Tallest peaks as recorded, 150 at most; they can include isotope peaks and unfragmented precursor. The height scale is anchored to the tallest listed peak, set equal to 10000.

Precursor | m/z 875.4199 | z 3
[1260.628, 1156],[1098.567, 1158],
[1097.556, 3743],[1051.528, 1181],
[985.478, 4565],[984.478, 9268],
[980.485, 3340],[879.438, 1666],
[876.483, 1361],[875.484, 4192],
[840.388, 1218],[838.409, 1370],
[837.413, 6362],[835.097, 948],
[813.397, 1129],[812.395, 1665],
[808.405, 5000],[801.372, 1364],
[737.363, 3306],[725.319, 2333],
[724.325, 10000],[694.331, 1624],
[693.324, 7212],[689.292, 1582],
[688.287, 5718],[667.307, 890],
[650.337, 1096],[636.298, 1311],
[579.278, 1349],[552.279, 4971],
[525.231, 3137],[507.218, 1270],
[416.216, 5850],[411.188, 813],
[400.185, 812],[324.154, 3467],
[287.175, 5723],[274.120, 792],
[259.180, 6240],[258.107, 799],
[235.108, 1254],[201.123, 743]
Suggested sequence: [Delta:H(2)C(2)]-LFEYGGFPPESNYLFLGDYVDR (90%)
Modifications: an acetaldehyde adduct on the N-terminus | Calculated mass: 2623.2271 Da | Precursor error: +4.1 ppm | Bonds covered: 13 of 21 | Neutral mass: 2623.238 Da | Order taken from the database: L1-F2, P8-N12, Y19-R22
Fragment assignments: y4 (552.279), y5 (667.307), y6 (724.325), y7 (837.413), y8 (984.478), y9 (1097.556), y10 (1260.628), b2 (287.175), b3 (416.216), b4 (579.278), b5 (636.298), b6 (693.324), b7 (840.388), a2 (259.180), a7 (812.395), internal-PPE (324.154), internal-PPES (411.188), internal-PPESN (525.231), b6 13C (694.331), a7 13C (813.397), y7 13C (838.409), y8 13C (985.478), y9 13C (1098.567)

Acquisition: The sample was prepared from Mus musculus. Experimental condition: material: whole brain lysate immunoprecipitate; treatment: anti-Gαo IP, GDP; dose: 100 µM nucleotide; extract: gel plug in-gel tryptic digest. Proteins were digested with trypsin. Mass spectrometer: Q Exactive Plus.